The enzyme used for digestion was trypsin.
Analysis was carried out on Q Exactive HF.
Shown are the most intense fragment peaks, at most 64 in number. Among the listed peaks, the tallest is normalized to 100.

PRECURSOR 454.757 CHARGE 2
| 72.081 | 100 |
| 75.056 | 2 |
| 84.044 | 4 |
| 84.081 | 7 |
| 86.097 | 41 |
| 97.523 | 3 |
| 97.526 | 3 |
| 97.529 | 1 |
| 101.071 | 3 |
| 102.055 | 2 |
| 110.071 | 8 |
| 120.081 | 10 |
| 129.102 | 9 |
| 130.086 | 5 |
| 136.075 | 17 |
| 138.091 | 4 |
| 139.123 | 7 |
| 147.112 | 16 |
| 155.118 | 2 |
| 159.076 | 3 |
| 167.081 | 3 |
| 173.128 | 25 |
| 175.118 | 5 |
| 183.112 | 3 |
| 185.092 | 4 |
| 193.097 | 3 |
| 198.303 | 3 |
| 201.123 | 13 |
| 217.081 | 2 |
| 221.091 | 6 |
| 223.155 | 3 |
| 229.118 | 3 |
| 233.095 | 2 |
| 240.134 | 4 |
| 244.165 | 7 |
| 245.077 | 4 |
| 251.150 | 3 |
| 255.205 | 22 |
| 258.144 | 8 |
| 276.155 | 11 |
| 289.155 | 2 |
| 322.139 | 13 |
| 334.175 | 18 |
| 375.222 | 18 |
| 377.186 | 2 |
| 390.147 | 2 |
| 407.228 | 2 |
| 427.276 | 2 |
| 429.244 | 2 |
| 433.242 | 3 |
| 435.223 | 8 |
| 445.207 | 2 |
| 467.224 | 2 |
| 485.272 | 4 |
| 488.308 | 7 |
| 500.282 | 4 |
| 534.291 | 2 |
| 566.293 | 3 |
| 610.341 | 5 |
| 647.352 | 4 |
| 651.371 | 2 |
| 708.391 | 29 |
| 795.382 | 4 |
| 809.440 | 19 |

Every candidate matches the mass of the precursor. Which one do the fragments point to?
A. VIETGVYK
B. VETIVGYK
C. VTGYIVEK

VTGYIVEK, choice C.

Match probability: 0.99
Annotation: 72.081 [imm. V]; 84.044 [imm. E-H2O]; 84.081 [imm. K-NH3]; 86.097 [imm. L/I]; 102.055 [imm. E]; 129.102 [y1-H2O]; 130.086 [y1-NH3]; 136.075 [imm. Y]; 147.112 [y1]; 159.076 [int(TG)]; 173.128 [a2]; 183.112 [b2-H2O]; 193.097 [int(GY-CO)]; 201.123 [b2]; 221.091 [int(GY)]; 229.118 [int(VE)]; 240.134 [b3-H2O]; 258.144 [b3]; 276.155 [y2]; 322.139 [int(TGY)]; 334.175 [int(GYI)]; 375.222 [y3]; 433.242 [int(GYIV)]; 435.223 [int(TGYI)]; 488.308 [y4]; 534.291 [b5]; 651.371 [y5]; 708.391 [y6]; 809.440 [y7]